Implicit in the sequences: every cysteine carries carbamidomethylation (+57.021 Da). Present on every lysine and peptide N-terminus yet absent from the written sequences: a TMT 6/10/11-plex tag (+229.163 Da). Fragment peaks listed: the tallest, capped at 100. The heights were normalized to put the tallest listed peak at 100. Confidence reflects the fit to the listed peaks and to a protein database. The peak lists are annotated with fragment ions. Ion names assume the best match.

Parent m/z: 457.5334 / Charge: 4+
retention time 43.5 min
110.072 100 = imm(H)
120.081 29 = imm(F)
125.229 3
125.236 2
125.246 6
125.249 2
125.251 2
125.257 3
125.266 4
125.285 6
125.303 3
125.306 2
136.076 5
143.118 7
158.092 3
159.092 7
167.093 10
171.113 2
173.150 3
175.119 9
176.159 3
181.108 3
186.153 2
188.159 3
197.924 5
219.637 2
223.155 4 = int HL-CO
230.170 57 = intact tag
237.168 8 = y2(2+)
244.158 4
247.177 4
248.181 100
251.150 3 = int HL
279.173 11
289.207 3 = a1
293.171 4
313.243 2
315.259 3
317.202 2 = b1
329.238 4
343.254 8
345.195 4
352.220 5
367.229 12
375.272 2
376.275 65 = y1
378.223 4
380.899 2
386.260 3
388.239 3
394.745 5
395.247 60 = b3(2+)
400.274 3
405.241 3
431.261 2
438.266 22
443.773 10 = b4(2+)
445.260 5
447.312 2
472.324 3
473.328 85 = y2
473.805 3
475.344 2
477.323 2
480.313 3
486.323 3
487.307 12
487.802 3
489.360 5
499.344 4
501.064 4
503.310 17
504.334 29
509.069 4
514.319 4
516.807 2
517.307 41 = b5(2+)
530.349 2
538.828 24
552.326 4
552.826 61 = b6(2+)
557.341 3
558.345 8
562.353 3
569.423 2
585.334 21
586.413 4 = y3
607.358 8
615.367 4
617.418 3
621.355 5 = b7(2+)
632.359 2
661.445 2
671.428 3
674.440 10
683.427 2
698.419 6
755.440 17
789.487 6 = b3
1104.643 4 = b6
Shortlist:
#1 SKDPFAHLPK, probability 0.99
PTMs: only the fixed ones
Chemical formula: C77[13C]12H142N17[15N]3O20
Calculated mass: 1826.1023 Da
Error: +1.2 ppm
Backbone bonds with an ion: 8 of 9
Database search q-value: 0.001
Protein: DNA-directed RNA polymerase II subunit RPB7 (polr2g, A0A8C5ABV3)
Position in protein: 430-439
Observed mass: 1826.104 Da
Order not fixed by the main ion series: K2-D3

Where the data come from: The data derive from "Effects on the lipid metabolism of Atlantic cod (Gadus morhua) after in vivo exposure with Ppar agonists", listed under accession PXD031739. organism=Gadus morhua. The sample: material: liver. Digestion was done with trypsin. The instrument in this experiment was Q Exactive; ions were fragmented by HCD.